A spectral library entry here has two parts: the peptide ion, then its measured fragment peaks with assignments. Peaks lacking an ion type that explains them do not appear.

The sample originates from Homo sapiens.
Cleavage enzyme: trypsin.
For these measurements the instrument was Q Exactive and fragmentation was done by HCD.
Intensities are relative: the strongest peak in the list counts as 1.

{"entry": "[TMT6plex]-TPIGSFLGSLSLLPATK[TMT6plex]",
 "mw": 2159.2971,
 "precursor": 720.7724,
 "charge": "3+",
 "msms": [[120.081,0.19,"immonium F"],[141.102,0.03,"int(PA-28)"],[145.061,0.02,"int(GS)"],[169.097,0.04,"int(PA)"],[173.128,0.04,"int(SL-28)"],[183.114,0.02,"int(SL-18)"],[201.123,0.03,"int(SL)"],[230.170,0.17,"intact tag"],[270.145,0.06,"int(PAT)"],[314.206,0.02,"y4-18(2+)"],[323.210,0.09,"y4(2+)"],[331.217,0.06,"b1"],[376.275,0.15,"y1"],[477.323,0.17,"y2"],[541.355,0.06,"b3"],[548.360,0.12,"y3"],[598.374,0.05,"b4"],[645.412,1.00,"y4"],[667.396,0.10,"b5-18"],[685.407,0.17,"b5"],[758.497,0.11,"y5"],[804.478,0.04,"a6"],[814.462,0.03,"b6-18"],[832.474,0.39,"b6"],[871.579,0.03,"y6"],[945.558,0.16,"b7"],[958.617,0.04,"y7"],[1002.580,0.09,"b8"],[1071.603,0.13,"b9-18"],[1089.615,0.08,"b9"],[1271.719,0.10,"b11-18"],[1289.724,0.03,"b11"]]}
Confidence in the match: 0.99

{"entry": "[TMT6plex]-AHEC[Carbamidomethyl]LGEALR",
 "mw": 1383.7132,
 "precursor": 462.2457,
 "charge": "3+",
 "msms": [[102.056,0.53,"immonium E"],[110.072,0.91,"immonium H"],[133.043,0.29,"immonium C(cam)"],[158.093,0.18,"y1-17"],[175.120,0.53,"y1"],[219.637,0.20,"b2(2+)"],[230.171,1.00,"intact tag"],[258.108,0.13,"int(GEA)"],[271.176,0.12,"y2-17"],[284.158,0.16,"b3(2+)"],[288.202,0.12,"y2"],[301.208,0.37,"b1"],[359.242,0.26,"y3"],[364.176,0.25,"b4(2+)"],[410.270,0.17,"a2"],[438.265,0.53,"b2"],[545.306,0.70,"y5"],[567.311,0.27,"b3"],[658.394,0.28,"y6"],[818.414,0.14,"y7"]]}
Confidence in the match: 0.99

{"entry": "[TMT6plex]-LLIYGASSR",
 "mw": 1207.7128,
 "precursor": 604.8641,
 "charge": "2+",
 "msms": [[112.087,0.10,"immonium R-17"],[136.076,0.21,"immonium Y"],[158.093,0.20,"y1-17"],[175.072,0.04,"int(SS)"],[175.119,0.33,"y1"],[199.182,0.06,"int(LI-28)"],[221.093,0.05,"int(YG)"],[227.176,0.05,"int(LI)"],[230.170,1.00,"intact tag"],[245.125,0.09,"y2-17"],[262.152,0.02,"y2"],[292.130,0.03,"int(YGA)"],[315.260,0.24,"a1"],[332.157,0.09,"y3-17"],[334.176,0.03,"int(IYG)"],[343.255,0.46,"b1"],[349.183,0.02,"y3"],[403.197,0.02,"y4-17"],[428.344,0.06,"a2"],[456.339,0.38,"b2"],[460.217,0.04,"y5-17"],[477.242,0.09,"y5"],[541.431,0.04,"a3"],[569.423,0.34,"b3"],[595.861,0.05,"parent-18(2+)"],[623.277,0.06,"y6-17"],[640.306,0.18,"y6"],[732.489,0.13,"b4"],[753.390,0.19,"y7"],[789.508,0.24,"b5"],[860.545,0.11,"b6"],[866.475,0.25,"y8"],[947.569,0.04,"b7"]]}
Confidence in the match: 0.99

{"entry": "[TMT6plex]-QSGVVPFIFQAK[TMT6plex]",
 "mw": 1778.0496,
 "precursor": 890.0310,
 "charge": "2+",
 "msms": [[120.081,0.10,"immonium F"],[230.171,1.00,"intact tag"],[330.234,0.11,"a1"],[358.229,0.21,"b1"],[376.276,0.35,"y1"],[445.260,0.08,"b2"],[447.315,0.15,"y2"],[502.283,0.21,"b3"],[573.357,0.18,"a4"],[575.374,0.12,"y3"],[601.351,0.47,"b4"],[672.422,0.07,"a5"],[700.421,0.42,"b5"],[722.440,0.16,"y4"],[780.438,0.05,"b6-17"],[835.525,0.05,"y5"],[881.515,0.06,"parent-17(2+)"],[944.538,0.08,"b7"],[982.601,0.04,"y6"],[1057.623,0.07,"b8"],[1062.630,0.04,"y7-17"],[1079.648,0.37,"y7"],[1178.719,0.07,"y8"]]}
Confidence in the match: 0.99

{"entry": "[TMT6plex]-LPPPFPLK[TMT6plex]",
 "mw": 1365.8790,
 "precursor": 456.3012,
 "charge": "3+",
 "msms": [[120.081,0.29,"immonium F"],[195.113,0.03,"int(PP)"],[230.171,0.25,"intact tag"],[293.710,0.03,"y3(2+)"],[315.260,0.08,"a1"],[342.183,0.01,"int(PPF)"],[343.255,1.00,"b1"],[376.276,0.42,"y1"],[439.235,0.05,"int(PPPF)"],[440.308,0.13,"b2"],[489.364,0.20,"y2"],[568.405,0.01,"y3-18"],[586.414,0.30,"y3"],[733.479,0.02,"y4"]]}
Confidence in the match: 0.99